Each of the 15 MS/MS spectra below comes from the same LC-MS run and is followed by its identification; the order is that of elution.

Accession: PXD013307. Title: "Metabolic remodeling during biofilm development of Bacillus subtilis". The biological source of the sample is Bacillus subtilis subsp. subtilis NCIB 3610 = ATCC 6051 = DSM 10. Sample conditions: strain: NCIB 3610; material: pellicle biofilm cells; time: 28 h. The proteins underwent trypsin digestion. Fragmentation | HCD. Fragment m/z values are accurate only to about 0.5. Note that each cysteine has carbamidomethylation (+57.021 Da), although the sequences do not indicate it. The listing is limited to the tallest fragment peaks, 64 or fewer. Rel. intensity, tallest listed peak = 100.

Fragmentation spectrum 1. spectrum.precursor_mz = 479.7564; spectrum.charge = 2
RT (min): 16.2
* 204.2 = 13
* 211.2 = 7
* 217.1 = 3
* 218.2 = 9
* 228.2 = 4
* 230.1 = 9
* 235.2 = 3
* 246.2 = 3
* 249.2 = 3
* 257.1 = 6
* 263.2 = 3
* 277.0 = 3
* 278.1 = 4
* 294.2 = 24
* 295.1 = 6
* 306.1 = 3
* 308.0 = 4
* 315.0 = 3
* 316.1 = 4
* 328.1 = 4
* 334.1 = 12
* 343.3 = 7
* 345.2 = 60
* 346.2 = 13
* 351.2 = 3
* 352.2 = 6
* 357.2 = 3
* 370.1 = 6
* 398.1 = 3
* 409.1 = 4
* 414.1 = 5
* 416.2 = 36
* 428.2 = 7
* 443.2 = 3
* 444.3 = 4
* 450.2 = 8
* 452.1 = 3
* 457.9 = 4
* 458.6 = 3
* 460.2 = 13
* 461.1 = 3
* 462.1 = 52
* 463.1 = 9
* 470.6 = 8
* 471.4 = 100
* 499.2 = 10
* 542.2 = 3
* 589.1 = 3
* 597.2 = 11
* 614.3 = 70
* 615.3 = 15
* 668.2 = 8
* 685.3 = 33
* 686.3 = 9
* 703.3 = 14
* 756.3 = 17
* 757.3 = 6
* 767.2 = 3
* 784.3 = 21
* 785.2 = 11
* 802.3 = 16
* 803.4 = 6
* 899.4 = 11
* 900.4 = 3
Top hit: RVNEDAVR, 99%
Chemical formula: C38H67N15O14
Species: Bacillus subtilis
Precursor neutral mass: 957.498 Da
Identified fragments: 228.2 is a2, 257.1 is y2-NH3, 328.1 is y3-NH3, 345.2 is y3, 370.1 is b3, 443.2 is y4-NH3, 460.2 is y4, 461.1 is y4+i, 470.6 is p-H2O^2, 499.2 is b4, 597.2 is b5-NH3, 614.3 is b5, 615.3 is b5+i, 668.2 is b6-NH3, 685.3 is b6, 703.3 is y6, 756.3 is a7, 784.3 is b7, 785.2 is b7+i, 802.3 is y7, 803.4 is y7+i

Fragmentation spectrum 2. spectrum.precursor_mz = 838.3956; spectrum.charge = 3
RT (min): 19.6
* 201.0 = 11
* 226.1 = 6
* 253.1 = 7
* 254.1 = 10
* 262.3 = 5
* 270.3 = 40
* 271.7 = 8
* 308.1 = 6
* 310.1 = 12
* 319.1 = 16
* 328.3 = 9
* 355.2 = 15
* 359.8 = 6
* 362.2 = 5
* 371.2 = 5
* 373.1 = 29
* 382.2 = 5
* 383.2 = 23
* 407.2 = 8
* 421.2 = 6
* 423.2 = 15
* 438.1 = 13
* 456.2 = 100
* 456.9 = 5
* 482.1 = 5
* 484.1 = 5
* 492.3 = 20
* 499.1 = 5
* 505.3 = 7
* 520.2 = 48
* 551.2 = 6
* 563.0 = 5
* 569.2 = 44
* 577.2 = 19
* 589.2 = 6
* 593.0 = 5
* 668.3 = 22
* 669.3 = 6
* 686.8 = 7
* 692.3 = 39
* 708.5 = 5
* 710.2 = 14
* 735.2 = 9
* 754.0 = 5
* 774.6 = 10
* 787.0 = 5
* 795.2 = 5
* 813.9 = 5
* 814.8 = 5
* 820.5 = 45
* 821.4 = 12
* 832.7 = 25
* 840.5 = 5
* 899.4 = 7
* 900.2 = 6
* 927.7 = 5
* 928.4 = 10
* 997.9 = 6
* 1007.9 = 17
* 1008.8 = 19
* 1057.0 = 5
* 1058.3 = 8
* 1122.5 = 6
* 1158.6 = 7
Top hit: QAAEVCGGGGGGRPDMAQAGGKQPEK, 90%
Chemical formula: C100H165N35O37S2
Species: Bacillus subtilis
Precursor neutral mass: 2512.165 Da
Identified fragments: 253.1 is b3-H2O, 254.1 is b3-NH3, 355.2 is y3-H2O, 373.1 is y3, 382.2 is b4-H2O, 383.2 is b4-NH3, 668.3 is y6-H2O, 813.9 is y16^2, 832.7 is p-H2O^3, 899.4 is y19^2, 928.4 is y20^2, 1007.9 is y21^2

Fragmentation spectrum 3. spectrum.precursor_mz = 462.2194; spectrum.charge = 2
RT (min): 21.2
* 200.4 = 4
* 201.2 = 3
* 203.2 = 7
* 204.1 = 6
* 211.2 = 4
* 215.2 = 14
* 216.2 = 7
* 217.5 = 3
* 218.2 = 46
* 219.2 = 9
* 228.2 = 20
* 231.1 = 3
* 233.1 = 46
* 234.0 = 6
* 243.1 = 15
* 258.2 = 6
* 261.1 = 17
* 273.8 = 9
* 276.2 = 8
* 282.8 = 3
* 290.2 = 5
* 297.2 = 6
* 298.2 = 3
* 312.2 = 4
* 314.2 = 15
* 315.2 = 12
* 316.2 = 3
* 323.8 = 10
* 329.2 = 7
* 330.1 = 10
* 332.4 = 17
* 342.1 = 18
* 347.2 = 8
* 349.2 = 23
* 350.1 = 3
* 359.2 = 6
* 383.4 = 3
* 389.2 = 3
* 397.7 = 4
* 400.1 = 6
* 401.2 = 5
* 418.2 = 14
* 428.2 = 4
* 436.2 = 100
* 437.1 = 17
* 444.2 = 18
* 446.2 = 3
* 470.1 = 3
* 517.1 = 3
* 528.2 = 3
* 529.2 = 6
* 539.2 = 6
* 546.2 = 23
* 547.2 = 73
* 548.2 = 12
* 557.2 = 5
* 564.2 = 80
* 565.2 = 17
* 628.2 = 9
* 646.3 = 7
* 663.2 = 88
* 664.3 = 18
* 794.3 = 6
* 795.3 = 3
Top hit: EMVQSMAK, 99%
Chemical formula: C37H66N10O13S2
Species: Bacillus subtilis
Precursor neutral mass: 922.424 Da
Identified fragments: 218.2 is y2, 233.1 is a2, 243.1 is b2-H2O, 261.1 is b2, 273.8 is y5-H2O^2, 332.4 is y6^2, 342.1 is b3-H2O, 349.2 is y3, 350.1 is y3+i, 397.7 is y7^2, 418.2 is y4-H2O, 436.2 is y4, 437.1 is y4+i, 470.1 is b4-H2O, 557.2 is b5-H2O, 564.2 is y5, 565.2 is y5+i, 663.2 is y6, 664.3 is y6+i, 794.3 is y7, 795.3 is y7+i

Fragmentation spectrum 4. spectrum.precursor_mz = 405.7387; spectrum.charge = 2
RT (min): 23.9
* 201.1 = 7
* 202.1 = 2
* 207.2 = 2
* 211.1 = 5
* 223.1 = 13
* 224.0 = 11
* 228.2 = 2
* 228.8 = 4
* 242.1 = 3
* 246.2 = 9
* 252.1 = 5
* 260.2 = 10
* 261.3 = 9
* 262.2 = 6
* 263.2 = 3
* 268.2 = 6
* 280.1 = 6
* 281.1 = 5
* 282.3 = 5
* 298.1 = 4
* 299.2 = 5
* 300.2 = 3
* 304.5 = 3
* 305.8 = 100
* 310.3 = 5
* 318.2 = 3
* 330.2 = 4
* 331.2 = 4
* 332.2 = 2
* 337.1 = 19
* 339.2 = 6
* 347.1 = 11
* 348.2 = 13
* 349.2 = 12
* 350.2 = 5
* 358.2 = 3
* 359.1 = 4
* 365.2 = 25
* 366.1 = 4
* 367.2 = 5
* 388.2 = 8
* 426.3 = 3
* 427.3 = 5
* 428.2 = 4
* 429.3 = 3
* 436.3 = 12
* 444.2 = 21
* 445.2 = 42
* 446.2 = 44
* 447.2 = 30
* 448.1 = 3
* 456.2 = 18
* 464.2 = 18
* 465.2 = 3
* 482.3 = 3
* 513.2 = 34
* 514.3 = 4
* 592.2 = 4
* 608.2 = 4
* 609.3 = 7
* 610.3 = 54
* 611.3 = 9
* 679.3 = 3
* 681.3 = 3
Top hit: EAPGPLVK, 99%
Chemical formula: C37H63N9O11
Species: Bacillus subtilis
Precursor neutral mass: 809.463 Da
Identified fragments: 201.1 is b2, 246.2 is y2, 280.1 is b3-H2O, 298.1 is b3, 305.8 is y6^2, 337.1 is b4-H2O, 359.1 is y3, 456.2 is y4, 513.2 is y5, 514.3 is y5+i, 610.3 is y6, 611.3 is y6+i, 681.3 is y7

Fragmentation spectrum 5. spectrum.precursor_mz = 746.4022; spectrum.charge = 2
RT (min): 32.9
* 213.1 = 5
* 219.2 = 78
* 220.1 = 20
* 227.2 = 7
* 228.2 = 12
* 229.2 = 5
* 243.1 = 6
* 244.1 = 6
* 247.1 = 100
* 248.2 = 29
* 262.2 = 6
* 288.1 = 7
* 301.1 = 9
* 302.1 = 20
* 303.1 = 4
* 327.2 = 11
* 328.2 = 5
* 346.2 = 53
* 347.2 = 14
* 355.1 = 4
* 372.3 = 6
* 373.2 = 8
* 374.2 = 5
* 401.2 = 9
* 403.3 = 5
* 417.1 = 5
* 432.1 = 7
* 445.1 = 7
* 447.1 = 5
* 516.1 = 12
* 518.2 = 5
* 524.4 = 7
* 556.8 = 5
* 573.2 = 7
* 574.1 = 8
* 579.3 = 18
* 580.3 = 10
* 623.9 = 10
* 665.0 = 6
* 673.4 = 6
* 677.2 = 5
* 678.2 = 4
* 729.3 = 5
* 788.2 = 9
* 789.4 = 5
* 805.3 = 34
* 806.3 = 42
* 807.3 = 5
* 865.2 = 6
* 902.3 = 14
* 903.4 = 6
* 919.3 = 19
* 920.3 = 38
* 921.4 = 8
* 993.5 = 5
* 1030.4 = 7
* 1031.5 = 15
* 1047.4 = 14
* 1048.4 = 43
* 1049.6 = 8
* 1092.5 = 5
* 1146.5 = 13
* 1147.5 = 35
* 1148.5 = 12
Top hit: FVVVQNPEFREK, 99%
Chemical formula: C69H106N18O19
Species: Bacillus subtilis
Precursor neutral mass: 1490.790 Da
Identified fragments: 219.2 is a2, 247.1 is b2, 346.2 is b3, 403.3 is y6^2, 417.1 is a4, 432.1 is y3, 445.1 is b4, 524.4 is y8^2, 573.2 is b5, 574.1 is y9^2, 579.3 is y4, 788.2 is y6-NH3, 789.4 is y6-NH3+i, 805.3 is y6, 902.3 is y7-NH3, 903.4 is y7-NH3+i, 919.3 is y7, 1030.4 is y8-NH3, 1047.4 is y8, 1146.5 is y9

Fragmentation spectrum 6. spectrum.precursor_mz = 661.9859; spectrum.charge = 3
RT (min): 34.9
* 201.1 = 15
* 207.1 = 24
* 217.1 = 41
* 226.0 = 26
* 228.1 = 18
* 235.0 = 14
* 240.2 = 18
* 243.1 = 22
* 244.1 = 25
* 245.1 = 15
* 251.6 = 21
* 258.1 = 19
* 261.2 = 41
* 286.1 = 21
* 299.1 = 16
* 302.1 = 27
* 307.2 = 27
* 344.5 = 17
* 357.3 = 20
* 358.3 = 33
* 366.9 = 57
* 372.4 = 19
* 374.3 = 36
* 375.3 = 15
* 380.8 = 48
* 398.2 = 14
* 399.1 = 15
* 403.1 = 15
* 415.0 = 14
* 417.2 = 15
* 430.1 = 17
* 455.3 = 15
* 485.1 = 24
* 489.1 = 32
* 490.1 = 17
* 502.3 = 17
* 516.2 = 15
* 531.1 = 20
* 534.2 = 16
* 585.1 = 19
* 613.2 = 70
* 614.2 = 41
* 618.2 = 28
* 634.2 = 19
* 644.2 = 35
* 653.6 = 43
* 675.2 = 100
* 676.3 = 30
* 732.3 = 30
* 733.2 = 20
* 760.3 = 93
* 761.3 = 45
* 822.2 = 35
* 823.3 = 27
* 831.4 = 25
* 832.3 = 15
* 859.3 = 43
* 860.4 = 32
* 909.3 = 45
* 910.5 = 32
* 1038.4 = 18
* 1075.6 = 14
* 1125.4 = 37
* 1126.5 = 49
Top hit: AREQQFVSESFGEDLNK, 99%
Chemical formula: C85H130N24O31
Species: Bacillus subtilis
Precursor neutral mass: 1982.936 Da
Identified fragments: 228.1 is b2, 243.1 is b4^2 or y2-H2O, 244.1 is y2-NH3, 261.2 is y2, 307.2 is b5^2, 374.3 is y3, 380.8 is b6^2, 430.1 is b7^2, 455.3 is y8^2, 485.1 is b4, 489.1 is y4, 613.2 is b5, 618.2 is y5, 675.2 is y6, 676.3 is y6+i, 760.3 is b6, 761.3 is b6+i, 822.2 is y7, 859.3 is b7, 909.3 is y8, 910.5 is y8+i, 1038.4 is y9, 1125.4 is y10

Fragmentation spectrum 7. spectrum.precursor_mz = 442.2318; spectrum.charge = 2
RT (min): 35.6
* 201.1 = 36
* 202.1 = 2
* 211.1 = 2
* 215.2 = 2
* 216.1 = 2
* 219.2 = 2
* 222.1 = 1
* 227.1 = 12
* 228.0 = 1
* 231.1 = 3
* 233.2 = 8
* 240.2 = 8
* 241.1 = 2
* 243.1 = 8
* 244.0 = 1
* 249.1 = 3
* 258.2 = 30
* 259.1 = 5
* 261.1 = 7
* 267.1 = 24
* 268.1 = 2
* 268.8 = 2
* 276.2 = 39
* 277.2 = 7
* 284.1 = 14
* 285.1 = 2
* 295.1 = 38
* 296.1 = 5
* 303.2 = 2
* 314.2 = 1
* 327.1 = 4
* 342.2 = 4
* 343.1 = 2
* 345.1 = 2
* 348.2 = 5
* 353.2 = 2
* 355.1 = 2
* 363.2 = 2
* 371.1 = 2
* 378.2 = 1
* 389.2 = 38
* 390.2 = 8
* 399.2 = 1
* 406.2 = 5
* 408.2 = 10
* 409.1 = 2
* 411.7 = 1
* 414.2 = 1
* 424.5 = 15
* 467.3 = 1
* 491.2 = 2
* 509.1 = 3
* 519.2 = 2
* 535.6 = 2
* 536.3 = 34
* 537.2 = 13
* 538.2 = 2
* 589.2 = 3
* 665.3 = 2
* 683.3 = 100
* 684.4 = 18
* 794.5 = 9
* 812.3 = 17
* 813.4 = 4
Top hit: AEFFIEK, 98%
Chemical formula: C43H62N8O12
Species: Bacillus subtilis
Precursor neutral mass: 882.449 Da
Identified fragments: 201.1 is b2, 258.2 is y2-H2O, 268.8 is y4^2, 276.2 is y2, 342.2 is y5^2, 348.2 is b3, 389.2 is y3, 390.2 is y3+i, 536.3 is y4, 537.2 is y4+i, 683.3 is y5, 684.4 is y5+i, 794.5 is y6-H2O, 812.3 is y6, 813.4 is y6+i

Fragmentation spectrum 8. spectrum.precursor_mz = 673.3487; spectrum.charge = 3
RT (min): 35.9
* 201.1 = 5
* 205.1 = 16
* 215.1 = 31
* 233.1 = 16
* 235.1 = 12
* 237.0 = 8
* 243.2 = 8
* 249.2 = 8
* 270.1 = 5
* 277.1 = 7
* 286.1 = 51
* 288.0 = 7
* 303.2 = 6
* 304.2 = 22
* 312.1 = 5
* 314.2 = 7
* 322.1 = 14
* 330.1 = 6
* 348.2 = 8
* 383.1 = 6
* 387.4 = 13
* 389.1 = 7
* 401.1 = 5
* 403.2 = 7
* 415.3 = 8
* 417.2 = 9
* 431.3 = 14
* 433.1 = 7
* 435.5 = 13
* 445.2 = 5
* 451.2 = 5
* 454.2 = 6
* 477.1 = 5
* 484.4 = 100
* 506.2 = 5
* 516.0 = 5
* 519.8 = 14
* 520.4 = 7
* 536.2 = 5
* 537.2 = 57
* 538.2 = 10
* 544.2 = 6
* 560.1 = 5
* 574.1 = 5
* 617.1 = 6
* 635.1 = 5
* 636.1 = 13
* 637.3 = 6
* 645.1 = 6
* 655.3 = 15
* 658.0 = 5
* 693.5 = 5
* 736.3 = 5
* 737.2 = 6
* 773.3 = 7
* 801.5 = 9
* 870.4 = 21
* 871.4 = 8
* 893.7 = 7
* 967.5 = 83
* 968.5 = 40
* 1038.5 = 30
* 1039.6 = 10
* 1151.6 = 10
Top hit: MTALESAYIAPPHVPHGAR, 99%
Chemical formula: C90H140N26O25S
Species: Bacillus subtilis
Precursor neutral mass: 2017.024 Da
Identified fragments: 205.1 is a2, 215.1 is b2-H2O, 233.1 is b2, 286.1 is y3-NH3 or b3-H2O, 303.2 is y3, 304.2 is b3, 387.4 is y7^2, 417.2 is b4, 484.4 is y9^2, 519.8 is y10^2, 537.2 is y5, 538.2 is y5+i, 658.0 is y12^2, 693.5 is y13^2, 773.3 is y7, 801.5 is y15^2, 870.4 is y8, 871.4 is y8+i, 967.5 is y9, 968.5 is y9+i, 1038.5 is y10, 1039.6 is y10+i, 1151.6 is y11

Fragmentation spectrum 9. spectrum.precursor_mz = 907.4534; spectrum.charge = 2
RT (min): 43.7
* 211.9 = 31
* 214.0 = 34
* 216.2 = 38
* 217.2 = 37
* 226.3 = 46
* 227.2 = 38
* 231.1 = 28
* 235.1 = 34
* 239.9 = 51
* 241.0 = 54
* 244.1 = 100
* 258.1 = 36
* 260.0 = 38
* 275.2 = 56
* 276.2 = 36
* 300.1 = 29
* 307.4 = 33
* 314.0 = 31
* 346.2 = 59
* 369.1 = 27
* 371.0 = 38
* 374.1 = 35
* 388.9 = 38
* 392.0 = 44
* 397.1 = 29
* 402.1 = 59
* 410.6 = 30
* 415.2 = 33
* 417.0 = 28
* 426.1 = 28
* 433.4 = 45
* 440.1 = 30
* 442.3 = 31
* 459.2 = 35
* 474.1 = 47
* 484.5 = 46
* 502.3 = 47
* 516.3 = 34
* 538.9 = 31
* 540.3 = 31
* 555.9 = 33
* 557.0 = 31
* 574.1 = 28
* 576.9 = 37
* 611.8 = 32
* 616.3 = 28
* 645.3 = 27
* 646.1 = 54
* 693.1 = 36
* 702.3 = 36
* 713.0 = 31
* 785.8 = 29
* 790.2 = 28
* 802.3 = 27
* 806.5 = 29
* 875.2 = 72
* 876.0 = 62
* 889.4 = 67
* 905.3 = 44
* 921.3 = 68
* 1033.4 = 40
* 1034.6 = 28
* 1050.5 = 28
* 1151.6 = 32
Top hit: QDFSNATELADYLAKK, 99%
Chemical formula: C80H124N20O28
Species: Bacillus subtilis
Precursor neutral mass: 1812.892 Da
Identified fragments: 216.2 is a2, 244.1 is b2, 275.2 is y2, 346.2 is y3, 374.1 is b3-NH3, 459.2 is y4, 574.1 is b5-H2O, 611.8 is y11^2, 645.3 is b6-H2O, 785.8 is y14^2, 921.3 is y8, 1050.5 is y9, 1151.6 is y10

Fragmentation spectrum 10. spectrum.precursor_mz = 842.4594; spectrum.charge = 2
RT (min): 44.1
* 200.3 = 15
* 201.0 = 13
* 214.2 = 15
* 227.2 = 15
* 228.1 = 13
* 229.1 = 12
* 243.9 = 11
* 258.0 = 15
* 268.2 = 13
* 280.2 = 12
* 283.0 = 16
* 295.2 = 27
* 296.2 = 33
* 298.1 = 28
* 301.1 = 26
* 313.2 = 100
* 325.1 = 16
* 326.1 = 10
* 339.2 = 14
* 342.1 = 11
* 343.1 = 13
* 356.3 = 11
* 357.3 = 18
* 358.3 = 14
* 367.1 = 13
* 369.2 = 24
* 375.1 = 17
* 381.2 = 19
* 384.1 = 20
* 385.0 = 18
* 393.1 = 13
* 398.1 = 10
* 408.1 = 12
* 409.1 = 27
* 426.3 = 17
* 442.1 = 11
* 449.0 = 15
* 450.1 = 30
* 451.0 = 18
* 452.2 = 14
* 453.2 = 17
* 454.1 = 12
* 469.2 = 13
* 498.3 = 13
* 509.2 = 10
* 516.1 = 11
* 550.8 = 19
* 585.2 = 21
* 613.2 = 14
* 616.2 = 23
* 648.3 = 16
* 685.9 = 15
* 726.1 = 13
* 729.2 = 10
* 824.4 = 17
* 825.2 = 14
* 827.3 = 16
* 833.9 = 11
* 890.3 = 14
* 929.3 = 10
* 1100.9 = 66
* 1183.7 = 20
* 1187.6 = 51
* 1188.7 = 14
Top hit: QALLASPINQCLVEK, 99%
Chemical formula: C73H126N20O23S
Species: Bacillus subtilis
Precursor neutral mass: 1682.904 Da
Identified fragments: 295.2 is b3-H2O, 296.2 is b3-NH3, 313.2 is b3, 357.3 is y3-H2O, 375.1 is y3, 409.1 is b4-NH3, 426.3 is b4, 550.8 is y9^2, 648.3 is y5, 890.3 is y7, 1100.9 is y9, 1187.6 is y10, 1188.7 is y10+i

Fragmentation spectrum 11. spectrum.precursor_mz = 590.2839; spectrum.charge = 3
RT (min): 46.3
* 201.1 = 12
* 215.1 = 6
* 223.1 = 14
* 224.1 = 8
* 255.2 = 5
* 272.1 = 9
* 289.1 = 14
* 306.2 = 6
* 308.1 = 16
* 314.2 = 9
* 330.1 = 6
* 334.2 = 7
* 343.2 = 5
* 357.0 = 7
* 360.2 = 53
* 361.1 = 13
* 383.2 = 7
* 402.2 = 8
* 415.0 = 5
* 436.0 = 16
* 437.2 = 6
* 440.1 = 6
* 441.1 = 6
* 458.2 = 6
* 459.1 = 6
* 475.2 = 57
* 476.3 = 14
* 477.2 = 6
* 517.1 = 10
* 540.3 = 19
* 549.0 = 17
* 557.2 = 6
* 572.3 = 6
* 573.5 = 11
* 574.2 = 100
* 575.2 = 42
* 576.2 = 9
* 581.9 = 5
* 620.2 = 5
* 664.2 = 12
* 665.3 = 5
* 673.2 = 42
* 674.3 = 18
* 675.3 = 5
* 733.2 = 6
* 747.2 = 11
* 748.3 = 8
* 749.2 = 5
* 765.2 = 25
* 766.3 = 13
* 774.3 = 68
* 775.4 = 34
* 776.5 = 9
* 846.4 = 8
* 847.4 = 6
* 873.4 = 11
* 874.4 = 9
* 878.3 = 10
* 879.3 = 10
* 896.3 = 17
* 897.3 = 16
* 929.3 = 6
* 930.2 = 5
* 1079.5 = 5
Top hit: FCQLDTMVTVVDANR, 99%
Chemical formula: C74H121N21O25S2
Species: Bacillus subtilis
Precursor neutral mass: 1767.830 Da
Identified fragments: 272.1 is y2-NH3, 289.1 is y2, 308.1 is b2, 360.2 is y3, 361.1 is y3+i, 436.0 is b3, 458.2 is y4-NH3, 475.2 is y4, 476.3 is y4+i, 549.0 is b9^2, 557.2 is y5-NH3, 574.2 is y5, 575.2 is y5+i, 664.2 is b5, 665.3 is b5+i, 673.2 is y6, 674.3 is y6+i, 747.2 is b6-H2O, 765.2 is b6, 766.3 is b6+i, 774.3 is y7, 775.4 is y7+i, 873.4 is y8, 878.3 is b7-H2O, 896.3 is b7

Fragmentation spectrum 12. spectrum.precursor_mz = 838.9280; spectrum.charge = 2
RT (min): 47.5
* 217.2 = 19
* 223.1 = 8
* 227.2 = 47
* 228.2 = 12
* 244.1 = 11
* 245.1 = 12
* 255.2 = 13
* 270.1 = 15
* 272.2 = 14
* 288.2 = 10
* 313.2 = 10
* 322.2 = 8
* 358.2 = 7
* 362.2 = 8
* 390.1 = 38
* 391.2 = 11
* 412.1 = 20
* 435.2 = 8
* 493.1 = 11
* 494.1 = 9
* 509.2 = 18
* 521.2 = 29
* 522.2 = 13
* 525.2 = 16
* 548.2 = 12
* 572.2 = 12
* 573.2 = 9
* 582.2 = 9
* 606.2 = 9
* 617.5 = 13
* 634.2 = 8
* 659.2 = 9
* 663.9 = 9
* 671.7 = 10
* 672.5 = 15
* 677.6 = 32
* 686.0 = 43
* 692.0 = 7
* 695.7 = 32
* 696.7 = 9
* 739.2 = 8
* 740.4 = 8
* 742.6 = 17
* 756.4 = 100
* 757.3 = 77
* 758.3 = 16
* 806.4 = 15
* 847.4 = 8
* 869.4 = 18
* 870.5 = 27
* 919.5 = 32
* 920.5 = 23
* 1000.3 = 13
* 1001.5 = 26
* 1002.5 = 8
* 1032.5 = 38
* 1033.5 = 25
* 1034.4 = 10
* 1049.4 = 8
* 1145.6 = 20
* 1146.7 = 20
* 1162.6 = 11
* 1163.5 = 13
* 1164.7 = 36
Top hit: SSLPEYMIPSHFIR, 99%
Chemical formula: C77H117N19O21S
Species: Bacillus subtilis
Precursor neutral mass: 1675.841 Da
Identified fragments: 270.1 is b3-H2O or y2-H2O, 288.2 is b3 or y2, 435.2 is y3, 572.2 is y4, 582.2 is y9^2, 659.2 is y5 or b6-H2O, 677.6 is b6, 695.7 is y11^2 or b12^2, 756.4 is y6, 869.4 is y7, 1000.3 is y8 or b9-H2O, 1145.6 is y9-H2O, 1163.5 is y9

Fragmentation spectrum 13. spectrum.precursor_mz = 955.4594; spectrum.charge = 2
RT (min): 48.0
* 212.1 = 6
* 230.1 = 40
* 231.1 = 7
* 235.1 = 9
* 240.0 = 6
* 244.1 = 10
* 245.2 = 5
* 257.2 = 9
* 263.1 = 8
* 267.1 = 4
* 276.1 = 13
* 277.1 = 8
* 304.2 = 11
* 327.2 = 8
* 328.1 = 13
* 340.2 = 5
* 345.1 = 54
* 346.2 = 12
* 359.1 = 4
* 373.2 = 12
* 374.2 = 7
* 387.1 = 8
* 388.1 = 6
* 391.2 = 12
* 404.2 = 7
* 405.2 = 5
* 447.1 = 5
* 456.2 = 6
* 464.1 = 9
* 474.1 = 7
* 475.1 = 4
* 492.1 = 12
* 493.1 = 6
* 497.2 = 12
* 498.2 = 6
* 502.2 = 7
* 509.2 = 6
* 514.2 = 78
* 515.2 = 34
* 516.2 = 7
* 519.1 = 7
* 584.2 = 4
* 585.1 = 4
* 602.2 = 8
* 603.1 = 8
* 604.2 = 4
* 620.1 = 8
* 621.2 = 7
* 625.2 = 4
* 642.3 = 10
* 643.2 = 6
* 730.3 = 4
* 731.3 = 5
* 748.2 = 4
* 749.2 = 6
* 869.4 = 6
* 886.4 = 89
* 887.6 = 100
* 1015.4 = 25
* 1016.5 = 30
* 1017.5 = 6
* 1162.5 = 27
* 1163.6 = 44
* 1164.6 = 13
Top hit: TQDFQQFEPFQPIER, 99%
Chemical formula: C87H124N22O27
Species: Bacillus subtilis
Precursor neutral mass: 1908.904 Da
Identified fragments: 212.1 is b2-H2O, 230.1 is b2, 304.2 is y2, 327.2 is b3-H2O, 328.1 is b3-NH3, 345.1 is b3, 464.1 is a4, 474.1 is b4-H2O, 492.1 is b4, 497.2 is y4-NH3, 514.2 is y4, 515.2 is y4+i, 602.2 is b5-H2O, 603.1 is b5-NH3, 604.2 is b5-NH3+i, 620.1 is b5, 625.2 is y5-NH3, 642.3 is y5, 730.3 is b6-H2O, 731.3 is b6-NH3, 748.2 is b6, 869.4 is y7-NH3, 886.4 is y7, 1015.4 is y8, 1162.5 is y9

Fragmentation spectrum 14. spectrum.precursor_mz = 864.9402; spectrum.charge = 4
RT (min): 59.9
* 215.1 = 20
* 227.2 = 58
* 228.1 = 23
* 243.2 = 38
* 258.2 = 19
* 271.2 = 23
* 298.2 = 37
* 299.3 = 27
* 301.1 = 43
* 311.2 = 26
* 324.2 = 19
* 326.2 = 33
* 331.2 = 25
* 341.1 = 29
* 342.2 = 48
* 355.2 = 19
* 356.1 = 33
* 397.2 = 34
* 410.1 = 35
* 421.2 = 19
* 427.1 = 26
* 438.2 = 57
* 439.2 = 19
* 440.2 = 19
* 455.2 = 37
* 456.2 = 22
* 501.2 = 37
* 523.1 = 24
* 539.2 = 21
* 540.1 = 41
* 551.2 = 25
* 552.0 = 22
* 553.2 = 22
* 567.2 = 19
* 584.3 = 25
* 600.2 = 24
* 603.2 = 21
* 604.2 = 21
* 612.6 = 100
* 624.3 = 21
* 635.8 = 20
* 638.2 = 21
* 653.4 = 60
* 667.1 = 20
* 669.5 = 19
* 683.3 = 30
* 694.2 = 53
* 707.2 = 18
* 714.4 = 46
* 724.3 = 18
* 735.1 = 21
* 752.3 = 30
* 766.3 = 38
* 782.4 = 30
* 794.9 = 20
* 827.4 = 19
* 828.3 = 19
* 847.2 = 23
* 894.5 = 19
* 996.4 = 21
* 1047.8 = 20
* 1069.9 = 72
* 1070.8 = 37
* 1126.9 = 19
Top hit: LIAVGDNVVDYYQDQETFYPGGNALNVAVLAK, 90%
Chemical formula: C157H238N38O50
Species: Bacillus subtilis
Precursor neutral mass: 3455.732 Da
Identified fragments: 227.2 is b2, 298.2 is b3, 331.2 is y3, 397.2 is b4, 501.2 is y5, 600.2 is y6, 612.6 is y13^2, 683.3 is b7, 714.4 is y7, 782.4 is b8, 827.4 is y8, 996.4 is b10

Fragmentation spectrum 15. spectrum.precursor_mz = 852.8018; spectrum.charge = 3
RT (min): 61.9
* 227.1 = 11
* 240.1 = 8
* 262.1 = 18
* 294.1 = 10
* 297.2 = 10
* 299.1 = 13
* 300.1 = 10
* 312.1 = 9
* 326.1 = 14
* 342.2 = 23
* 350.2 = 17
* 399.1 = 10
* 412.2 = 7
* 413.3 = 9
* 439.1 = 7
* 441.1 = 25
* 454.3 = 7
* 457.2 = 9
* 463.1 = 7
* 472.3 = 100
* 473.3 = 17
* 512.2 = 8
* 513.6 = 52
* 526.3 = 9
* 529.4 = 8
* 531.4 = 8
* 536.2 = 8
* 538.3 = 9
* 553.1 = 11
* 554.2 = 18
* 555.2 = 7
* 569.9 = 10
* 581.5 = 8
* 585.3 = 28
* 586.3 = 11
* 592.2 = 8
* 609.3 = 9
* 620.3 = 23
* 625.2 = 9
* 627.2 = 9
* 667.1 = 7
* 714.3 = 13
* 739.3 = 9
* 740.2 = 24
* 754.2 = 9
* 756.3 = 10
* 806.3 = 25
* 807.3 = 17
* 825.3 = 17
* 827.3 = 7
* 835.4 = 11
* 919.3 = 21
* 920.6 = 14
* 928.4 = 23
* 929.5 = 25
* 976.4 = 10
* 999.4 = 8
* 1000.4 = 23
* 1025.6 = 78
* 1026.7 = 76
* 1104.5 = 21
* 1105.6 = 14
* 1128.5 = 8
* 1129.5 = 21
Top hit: KQEAYWLGQLGGSLPTLELPLDK, 90%
Chemical formula: C118H186N28O35
Species: Bacillus subtilis
Precursor neutral mass: 2555.384 Da
Identified fragments: 240.1 is b2-NH3, 262.1 is y2, 439.1 is b4-H2O, 454.3 is y4-H2O, 457.2 is b4, 472.3 is y4, 473.3 is y4+i, 513.6 is y9^2, 569.9 is y10^2, 585.3 is y5, 586.3 is y5+i, 609.3 is b10^2, 620.3 is b5, 714.3 is y6, 806.3 is b6, 807.3 is b6+i, 928.4 is y8, 976.4 is b8, 1025.6 is y9, 1104.5 is b9, 1105.6 is b9+i